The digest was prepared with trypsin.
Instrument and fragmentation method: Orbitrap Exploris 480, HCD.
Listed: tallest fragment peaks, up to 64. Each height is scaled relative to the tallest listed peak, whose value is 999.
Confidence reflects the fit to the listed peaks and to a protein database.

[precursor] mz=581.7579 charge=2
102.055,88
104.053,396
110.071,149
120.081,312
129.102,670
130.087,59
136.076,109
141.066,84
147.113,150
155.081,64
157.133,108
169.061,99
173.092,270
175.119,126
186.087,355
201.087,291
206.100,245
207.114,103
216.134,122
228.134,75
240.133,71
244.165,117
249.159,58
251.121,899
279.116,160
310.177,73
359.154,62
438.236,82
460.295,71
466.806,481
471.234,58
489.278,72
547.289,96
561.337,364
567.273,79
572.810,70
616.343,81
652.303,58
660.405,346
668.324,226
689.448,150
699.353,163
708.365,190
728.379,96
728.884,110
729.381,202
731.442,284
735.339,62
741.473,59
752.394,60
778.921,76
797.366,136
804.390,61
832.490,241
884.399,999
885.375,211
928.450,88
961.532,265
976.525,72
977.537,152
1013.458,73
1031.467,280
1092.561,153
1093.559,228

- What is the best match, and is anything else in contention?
  MFSETEQYK, 99%

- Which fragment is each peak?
  102.055 imm(E) | 104.053 imm(M) | 120.081 imm(F) | 129.102 y1-H2O | 130.087 y1-NH3 | 136.076 imm(Y) | 147.113 y1 | 251.121 a2 | 279.116 b2 | 310.177 y2 | 359.154 int. TEQ | 438.236 y3 | 567.273 y4 | 668.324 y5 | 797.366 y6 | 884.399 y7 | 1013.458 y8-H2O | 1031.467 y8

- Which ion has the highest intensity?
  m/z 884.399: y7, the last 7 residues (SETEQYK), charge 1+.